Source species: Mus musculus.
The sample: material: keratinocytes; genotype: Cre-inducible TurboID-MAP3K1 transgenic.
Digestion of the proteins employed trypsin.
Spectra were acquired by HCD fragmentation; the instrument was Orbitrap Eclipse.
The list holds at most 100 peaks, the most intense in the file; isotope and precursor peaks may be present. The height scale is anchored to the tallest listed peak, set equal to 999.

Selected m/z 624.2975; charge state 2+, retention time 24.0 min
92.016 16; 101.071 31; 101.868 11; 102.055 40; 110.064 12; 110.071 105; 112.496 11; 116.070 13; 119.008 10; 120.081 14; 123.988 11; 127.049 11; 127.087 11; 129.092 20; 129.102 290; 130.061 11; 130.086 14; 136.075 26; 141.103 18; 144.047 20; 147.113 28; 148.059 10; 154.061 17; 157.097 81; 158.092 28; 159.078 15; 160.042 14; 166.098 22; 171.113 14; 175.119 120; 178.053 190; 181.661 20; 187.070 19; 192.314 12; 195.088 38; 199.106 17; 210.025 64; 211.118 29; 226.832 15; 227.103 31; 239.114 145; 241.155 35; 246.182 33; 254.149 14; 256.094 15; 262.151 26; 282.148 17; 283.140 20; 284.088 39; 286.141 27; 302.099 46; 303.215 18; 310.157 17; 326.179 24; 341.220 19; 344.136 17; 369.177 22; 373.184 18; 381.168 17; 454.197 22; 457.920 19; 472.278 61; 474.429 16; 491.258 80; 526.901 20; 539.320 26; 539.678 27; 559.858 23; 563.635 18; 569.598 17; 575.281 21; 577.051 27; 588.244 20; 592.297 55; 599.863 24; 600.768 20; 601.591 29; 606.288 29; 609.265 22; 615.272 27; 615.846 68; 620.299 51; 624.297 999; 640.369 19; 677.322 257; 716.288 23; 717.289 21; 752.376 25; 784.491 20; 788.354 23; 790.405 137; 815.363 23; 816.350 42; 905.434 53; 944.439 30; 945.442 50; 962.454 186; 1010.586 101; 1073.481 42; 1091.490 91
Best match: GVEGDLGETQSR
Assignment confidence: 0.99
PTMs: none
Precursor error: +1.2 ppm
Explained intensity: 55%
From protein: AHNAK nucleoprotein (Ahnak, E9Q616)
Position in protein: 139-150
Protein's organism: Mus musculus
Stretches of unproven order: G1-V2, T9-Q10
Labelled peaks: 624.297 precursor^2+ | 129.102 a2 | 677.322 y6 | 962.454 y9 | 790.405 y7 | 175.119 y1 | 1091.490 y10 | 157.097 b2 | 491.258 y4 | 905.434 y8 | 620.299 y5 | 302.099 int EGD | 1073.481 b11 | 102.055 immonium E | 284.088 int EGD-H2O | 101.071 immonium Q | 944.439 y9-H2O | 158.092 y1-NH3 | 286.141 b3 | 262.151 y2 | 187.070 int EG | 373.184 y3-NH3 | 159.078 int EG-CO | 171.113 int LG